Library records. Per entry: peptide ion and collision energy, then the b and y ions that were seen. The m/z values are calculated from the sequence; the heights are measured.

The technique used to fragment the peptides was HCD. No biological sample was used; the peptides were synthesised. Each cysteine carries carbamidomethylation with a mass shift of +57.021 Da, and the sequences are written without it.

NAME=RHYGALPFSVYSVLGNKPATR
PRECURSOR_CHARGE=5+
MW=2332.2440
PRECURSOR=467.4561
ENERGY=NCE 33
M/Z	Abundance	label
147.5873	9	b2++
175.1190	78	y1
222.6319	27	y4++
229.1190	17	b3++
257.6297	48	b4++
276.1666	19	y2
286.6794	22	y5++
293.1483	108	b5++
294.1673	27	b2
343.7008	20	y6++
343.8470	18	b9+++
347.2037	32	y3
349.6903	343	b6++
372.2116	228	y7++
398.2166	218	b7++
428.7536	422	y8++
444.2565	598	y4
457.2306	20	b3
471.7509	102	b8++
478.2878	187	y9++
514.2521	30	b4
515.2668	102	b9++
521.8038	422	y10++
572.3515	81	y5
585.2892	269	b5
603.3355	377	y11++
652.8697	51	y12++
686.3944	89	y6
696.3857	22	y13++
698.3733	999	b6
726.3882	49	y20+++
743.4158	454	y7
856.4999	260	y8
942.4944	37	b8
955.5684	26	y9
1029.5265	35	b9
1042.6003	39	y10
1128.5948	18	b10
END

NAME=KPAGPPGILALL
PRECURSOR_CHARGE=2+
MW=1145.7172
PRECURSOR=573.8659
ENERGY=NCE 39
M/Z	Abundance	label
132.1019	517	y1
226.1550	226	b2
245.1860	343	y2
359.7159	97	b8++
416.2580	113	b9++
605.3406	246	b7
718.4246	999	b8
831.5087	429	b9
902.5458	715	b10
1015.6299	155	b11
END

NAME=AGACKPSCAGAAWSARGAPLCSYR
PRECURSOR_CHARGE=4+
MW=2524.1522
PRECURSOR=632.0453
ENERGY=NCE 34
M/Z	Abundance	label
129.0659	277	b2
175.1190	179	y1
200.1030	117	b3
338.1823	28	y2
360.1336	94	b4
398.1945	52	y6++
413.2084	12	y11+++
416.6757	37	b8++
425.2143	67	y3
452.1942	16	b9++
475.2348	15	y12+++
480.7049	61	b10++
488.2286	66	b5
516.2235	38	b11++
540.2744	28	y9++
575.7929	85	y10++
585.2449	167	y4
619.3090	583	y11++
672.3134	89	b7
679.9843	39	y19+++
698.3290	59	y5
712.3486	855	y12++
722.6826	77	y20+++
747.8672	784	y13++
776.0261	32	y21+++
783.3857	348	y14++
795.3818	165	y6
799.7051	33	y22+++
811.8964	909	y15++
818.7123	120	y23+++
832.3440	91	b8
847.4150	394	y16++
866.4189	50	y7
903.3812	33	b9
923.4404	105	y8
927.4304	93	y17++
960.4026	72	b10
970.9464	126	y18++
970.9645	126	b20++
1019.4727	999	y19++
1031.4397	32	b11
1083.5203	43	y20++
1102.4768	29	b12
END

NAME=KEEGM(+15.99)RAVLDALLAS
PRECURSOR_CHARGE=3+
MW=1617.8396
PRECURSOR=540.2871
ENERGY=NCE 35
M/Z	Abundance	label
106.0499	325	y1
177.0870	348	y2
258.1448	15	b2
290.1711	20	y3
387.1874	15	b3
459.2291	43	b8++
515.7711	70	b9++
573.2846	207	b10++
608.8032	872	b11++
665.3452	999	b12++
721.8872	209	b13++
757.4058	19	b14++
818.3825	13	b7
917.4509	19	b8
1030.5350	14	b9
1216.5990	31	b11
1329.6831	28	b12
END

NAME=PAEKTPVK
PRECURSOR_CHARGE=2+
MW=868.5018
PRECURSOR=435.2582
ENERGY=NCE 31
M/Z	Abundance	label
147.1128	751	y1
169.0972	229	b2
343.2340	70	y3
701.4192	94	y6
723.4036	93	b7
772.4564	999	y7
END

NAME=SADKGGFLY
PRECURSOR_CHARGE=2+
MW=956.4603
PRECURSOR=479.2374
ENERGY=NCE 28
M/Z	Abundance	label
159.0764	125	b2
182.0812	999	y1
274.1034	19	b3
295.1652	115	y2
332.1585	15	b7++
388.7005	13	b8++
402.1983	23	b4
459.2198	15	b5
516.2413	42	b6
663.3097	686	b7
684.3715	35	y6
776.3937	609	b8
799.3985	309	y7
870.4356	36	y8
END

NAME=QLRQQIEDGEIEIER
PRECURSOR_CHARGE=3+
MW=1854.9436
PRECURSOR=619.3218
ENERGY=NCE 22
M/Z	Abundance	label
175.1190	129	y1
242.1499	51	b2
304.1616	138	y2
327.6877	274	b5++
330.1898	279	y5++
384.2298	432	b6++
417.2456	353	y3
448.7511	500	b7++
480.7353	40	y8++
506.2645	328	b8++
534.7753	219	b9++
545.2566	130	y9++
546.2882	999	y4
599.2966	768	b10++
601.7986	91	y10++
654.3682	364	b5
655.8386	260	b11++
659.3723	889	y5
720.3599	153	b12++
767.4523	236	b6
788.4149	219	y6
807.9077	208	y13++
845.4363	567	y7
896.4948	206	b7
960.4633	875	y8
1011.5218	48	b8
1089.5059	716	y9
1197.5858	191	b10
1202.5900	38	y10
END

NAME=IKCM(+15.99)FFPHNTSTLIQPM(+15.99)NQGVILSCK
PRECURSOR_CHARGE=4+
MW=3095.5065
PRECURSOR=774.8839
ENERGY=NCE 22
M/Z	Abundance	label
147.1128	14	y1
307.1435	32	y2
394.1755	90	y3
507.2596	75	y4
509.7711	17	y9++
569.6179	42	b14+++
612.3041	33	b15+++
620.3436	89	y5
631.8152	999	y11++
693.6669	16	b17+++
695.8445	39	y12++
740.8392	67	b12++
752.3865	36	y13++
776.4335	182	y7
793.3745	64	b20+++
797.3812	432	b13++
826.3973	45	b21+++
843.3892	27	b6
853.9233	355	b14++
904.4921	61	y8
917.9526	733	b15++
1018.5350	69	y9
1262.6232	185	y11
END

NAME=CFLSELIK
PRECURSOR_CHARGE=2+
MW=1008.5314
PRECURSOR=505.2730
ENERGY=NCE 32
M/Z	Abundance	label
147.1128	278	y1
260.1969	225	y2
295.1814	89	y5++
308.1064	369	b2
351.7234	15	y6++
373.2809	133	y3
421.1904	134	b3
502.3235	84	y4
508.2224	11	b4
589.3555	631	y5
637.2650	41	b5
702.4396	999	y6
750.3491	19	b6
849.5081	233	y7
END

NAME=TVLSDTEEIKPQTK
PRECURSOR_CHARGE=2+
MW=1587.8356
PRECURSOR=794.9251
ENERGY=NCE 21
M/Z	Abundance	label
147.1128	52	y1
201.1234	295	b2
248.1605	60	y2
314.2074	116	b3
401.2395	41	b4
473.2718	681	y4
516.2664	93	b5
537.2955	24	y9++
594.8090	38	y10++
601.3668	331	y5
617.3141	20	b6
638.3250	259	y11++
694.8670	999	y12++
714.4509	146	y6
744.4012	43	y13++
746.3567	66	b7
843.4935	140	y7
875.3993	141	b8
972.5360	111	y8
988.4833	231	b9
1073.5837	175	y9
1116.5782	116	b10
1188.6107	101	y10
1275.6427	219	y11
1341.6897	43	b12
1388.7268	155	y12
1442.7373	37	b13
END

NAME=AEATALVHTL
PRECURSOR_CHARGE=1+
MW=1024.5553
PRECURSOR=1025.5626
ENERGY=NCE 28
M/Z	Abundance	label
233.1496	34	y2
272.1241	58	b3
370.2085	999	y3
373.1718	67	b4
444.2089	219	b5
469.2769	236	y4
557.2930	468	b6
582.3610	121	y5
653.3981	53	y6
656.3614	296	b7
754.4457	61	y7
793.4203	688	b8
825.4828	81	y8
894.4680	527	b9
END

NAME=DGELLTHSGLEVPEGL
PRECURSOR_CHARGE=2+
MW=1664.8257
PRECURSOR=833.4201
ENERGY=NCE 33
M/Z	Abundance	label
132.1019	70	y1
173.0557	15	b2
189.1234	53	y2
302.0983	80	b3
318.1660	63	y3
415.2187	999	y4
512.2589	4	b10++
514.2871	61	y5
528.2664	21	b5
576.7802	12	b11++
626.3144	13	b12++
629.3141	27	b6
643.3297	4	y6
756.4138	6	y7
766.3730	65	b7
853.4050	80	b8
910.4265	59	b9
1023.5106	103	b10
1037.5262	18	y10
1138.5739	6	y11
1152.5531	329	b11
1251.6216	210	b12
END

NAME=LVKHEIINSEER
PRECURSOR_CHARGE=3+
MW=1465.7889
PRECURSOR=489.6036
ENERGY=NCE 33
M/Z	Abundance	label
175.1190	229	y1
213.1598	103	b2
239.6604	11	b4++
260.6217	15	y4++
304.1616	114	y2
304.1818	64	b5++
317.6432	14	y5++
341.2547	12	b3
360.7238	189	b6++
374.1852	11	y6++
417.2658	41	b7++
433.2041	137	y3
474.2873	20	b8++
478.3136	33	b4
517.8033	6	b9++
520.2361	511	y4
563.7780	272	y9++
607.3562	373	b5
627.8255	164	y10++
634.2791	999	y5
677.3597	87	y11++
720.4403	308	b6
747.3632	348	y6
833.5244	39	b7
860.4472	95	y7
989.4898	98	y8
1126.5487	23	y9
END